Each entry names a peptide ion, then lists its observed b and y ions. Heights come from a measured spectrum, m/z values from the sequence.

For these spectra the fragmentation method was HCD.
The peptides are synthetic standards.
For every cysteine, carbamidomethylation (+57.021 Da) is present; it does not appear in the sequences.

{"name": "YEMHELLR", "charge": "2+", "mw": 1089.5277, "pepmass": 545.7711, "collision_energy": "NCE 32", "msms": {"175.119": [440, "y1"], "288.203": [130, "y2"], "293.113": [719, "b2"], "334.198": [739, "y5^2"], "399.718": [749, "y6^2"], "401.287": [270, "y3"], "464.239": [270, "y7^2"], "530.330": [779, "y4"], "561.213": [70, "b4"], "667.389": [859, "y5"], "690.255": [50, "b5"], "798.429": [999, "y6"], "803.339": [100, "b6"], "916.423": [30, "b7"], "927.472": [270, "y7"]}}

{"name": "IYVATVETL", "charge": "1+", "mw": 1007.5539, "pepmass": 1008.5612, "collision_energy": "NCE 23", "msms": {"233.150": [38, "y2"], "277.155": [94, "b2"], "362.192": [75, "y3"], "376.223": [207, "b3"], "447.260": [245, "b4"], "461.261": [57, "y4"], "548.308": [584, "b5"], "562.308": [320, "y5"], "633.345": [283, "y6"], "647.376": [999, "b6"], "732.414": [207, "y7"], "776.419": [886, "b7"], "877.467": [622, "b8"], "895.477": [38, "y8"]}}

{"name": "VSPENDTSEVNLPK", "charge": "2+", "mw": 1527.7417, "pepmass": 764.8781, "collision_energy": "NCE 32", "msms": {"147.113": [30, "y1"], "187.108": [50, "b2"], "244.166": [470, "y2"], "357.250": [60, "y3"], "471.293": [90, "y4"], "570.361": [60, "y5"], "671.828": [999, "y12^2"], "699.404": [50, "y6"], "715.344": [100, "y13^2"], "786.436": [130, "y7"], "887.483": [140, "y8"], "1002.510": [100, "y9"], "1116.553": [260, "y10"], "1245.596": [110, "y11"], "1342.649": [70, "y12"]}}